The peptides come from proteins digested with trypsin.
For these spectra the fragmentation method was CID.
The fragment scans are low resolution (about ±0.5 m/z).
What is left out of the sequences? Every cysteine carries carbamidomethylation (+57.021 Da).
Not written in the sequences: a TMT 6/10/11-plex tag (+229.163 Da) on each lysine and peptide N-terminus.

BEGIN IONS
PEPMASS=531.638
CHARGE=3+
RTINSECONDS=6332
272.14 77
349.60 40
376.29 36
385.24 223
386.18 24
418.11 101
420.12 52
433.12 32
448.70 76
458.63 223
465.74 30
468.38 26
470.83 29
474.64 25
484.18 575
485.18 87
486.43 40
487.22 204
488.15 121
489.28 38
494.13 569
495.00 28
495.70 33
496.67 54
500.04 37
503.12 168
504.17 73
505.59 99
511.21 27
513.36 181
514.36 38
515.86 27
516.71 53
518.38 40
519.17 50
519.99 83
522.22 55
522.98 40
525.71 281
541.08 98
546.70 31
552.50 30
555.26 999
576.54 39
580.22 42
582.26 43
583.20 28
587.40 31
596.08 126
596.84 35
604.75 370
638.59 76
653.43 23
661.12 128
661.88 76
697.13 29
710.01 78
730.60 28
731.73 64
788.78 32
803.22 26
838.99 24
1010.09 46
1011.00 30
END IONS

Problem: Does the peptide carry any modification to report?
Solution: No modifications to list.

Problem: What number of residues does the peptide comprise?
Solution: Residue count: 12.

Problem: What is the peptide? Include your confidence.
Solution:
1. YGFIEGNVVIPR 99%

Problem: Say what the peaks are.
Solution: 555.26 is b8^2+; 484.18 is y4; 604.75 is b9^2+; 525.71 is precursor-H2O^3+; 385.24 is y3; 661.12 is b10^2+; 596.08 is b9-H2O^2+; 505.59 is b7^2+; 485.18 is y4 isotope; 272.14 is y2; 386.18 is y3 isotope

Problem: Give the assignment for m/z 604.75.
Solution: m/z 604.75 is b9^2+: the first 9 residues (YGFIEGNVV), charge 2+.